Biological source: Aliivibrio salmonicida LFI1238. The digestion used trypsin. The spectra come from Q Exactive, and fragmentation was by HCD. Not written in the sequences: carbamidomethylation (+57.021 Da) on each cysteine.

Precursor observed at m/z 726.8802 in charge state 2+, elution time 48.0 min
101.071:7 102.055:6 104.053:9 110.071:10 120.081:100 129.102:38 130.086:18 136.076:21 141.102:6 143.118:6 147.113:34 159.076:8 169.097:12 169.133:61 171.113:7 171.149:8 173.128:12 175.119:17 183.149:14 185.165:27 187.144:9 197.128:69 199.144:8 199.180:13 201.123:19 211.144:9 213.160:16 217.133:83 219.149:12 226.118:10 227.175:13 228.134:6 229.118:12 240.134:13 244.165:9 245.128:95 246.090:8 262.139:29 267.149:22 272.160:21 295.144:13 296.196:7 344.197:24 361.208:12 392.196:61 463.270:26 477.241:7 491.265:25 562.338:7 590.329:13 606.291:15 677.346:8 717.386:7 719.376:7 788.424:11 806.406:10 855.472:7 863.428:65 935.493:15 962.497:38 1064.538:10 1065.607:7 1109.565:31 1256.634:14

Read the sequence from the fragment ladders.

Given a precursor m/z of 726.8802 and a charge of 2+, the neutral mass equals 1451.746 Da.

y ions: C-terminus first, starting mass water plus a proton (19.018):
y1 147.113: +128.095 = K
y2 262.139: +115.026 = D
y3 361.208: +99.069 = V
y5 606.291: +245.083 = a gap that may be M + N (this step gives no order)
y6 719.376: +113.085 = L/I
y7 806.406: +87.030 = S
y8 863.428: +57.022 = G
y9 962.497: +99.069 = V
y10 1109.565: +147.068 = F
y11 1256.634: +147.069 = F
The last y ion falls 196.12 short of MH+, which corresponds to a gap that may be P + V (this step gives no order)

Start at 1.007 (a proton) and follow the b series from the N-terminus:
b2 197.128: +196.121 = a gap that may be P + V (this step gives no order)
b3 344.197: +147.069 = F
b4 491.265: +147.068 = F
b5 590.329: +99.064 = V

Together the steps give <196.121>FFVGSL<245.083>VDK, with each open stretch written as its mass. Mass does not tell L from I, so L stands for either.

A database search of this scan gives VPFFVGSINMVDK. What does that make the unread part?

196.121: VP, 196.121 by calculation
245.083: NM, 245.083 by calculation
Calculated mass 1451.748 Da; observed 1451.746 Da.

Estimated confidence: 99%
Annotation:
y1 147.11
y2 262.14
y3 361.21
y5 606.29
y6 719.38
y7 806.41
y8 863.43
y9 962.50
y10 1109.57
y11 1256.63
y12^2+ 677.35
b2 197.13
b3 344.20
b4 491.27
b5 590.33
y1-H2O 129.10
y1-NH3 130.09
a2 169.13
a4 463.27
a5 562.34
SI-CO internal 173.13
SI internal 201.12
PF-CO internal 217.13
IN internal 228.13
PF internal 245.13
NM internal 246.09
FF-CO internal 267.15
FF internal 295.14
PFF internal 392.20
imm M 104.05
imm F 120.08